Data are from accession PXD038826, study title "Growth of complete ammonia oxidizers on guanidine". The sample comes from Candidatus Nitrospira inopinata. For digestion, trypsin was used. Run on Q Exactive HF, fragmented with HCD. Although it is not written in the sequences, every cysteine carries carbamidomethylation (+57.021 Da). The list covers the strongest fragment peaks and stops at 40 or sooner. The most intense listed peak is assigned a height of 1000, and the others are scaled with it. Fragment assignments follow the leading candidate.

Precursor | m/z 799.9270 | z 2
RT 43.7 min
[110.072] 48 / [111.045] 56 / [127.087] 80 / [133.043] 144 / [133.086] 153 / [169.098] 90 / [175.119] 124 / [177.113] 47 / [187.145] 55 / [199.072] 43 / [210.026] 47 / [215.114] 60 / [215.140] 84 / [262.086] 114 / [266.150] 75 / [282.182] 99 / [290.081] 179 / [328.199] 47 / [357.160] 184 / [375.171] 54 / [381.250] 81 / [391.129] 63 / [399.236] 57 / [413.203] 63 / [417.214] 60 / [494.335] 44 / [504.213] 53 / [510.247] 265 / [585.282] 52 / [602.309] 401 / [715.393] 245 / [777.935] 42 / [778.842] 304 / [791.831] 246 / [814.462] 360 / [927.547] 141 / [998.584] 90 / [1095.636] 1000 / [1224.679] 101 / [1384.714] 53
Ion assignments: 175.119 (y1 +R), 602.309 (y5), 715.393 (y6 +L), 814.462 (y7 +V), 927.547 (y8 +I), 998.584 (y9 +A), 1095.636 (y10 +P), 1224.679 (y11 +E), 1384.714 (y12 +C), 215.140 (b2 +LT), 375.171 (b3 +C), 504.213 (b4 +E), 585.282 (y5-17), 357.160 (b3-18), 187.145 (a2), 169.098 (int PA), 262.086 (int TC), 282.182 (int PAI), 290.081 (int CE), 381.250 (int PAIV), 391.129 (int TCE), 494.335 (int PAIVL), 133.043 (imm C(cam))
Match: LTCEPAIVLPMAQR (0.99)
Precursor mass error: +4.6 ppm | Bonds covered: 9 of 13 | Organism: Candidatus Nitrospira | Observed mass: 1597.839 Da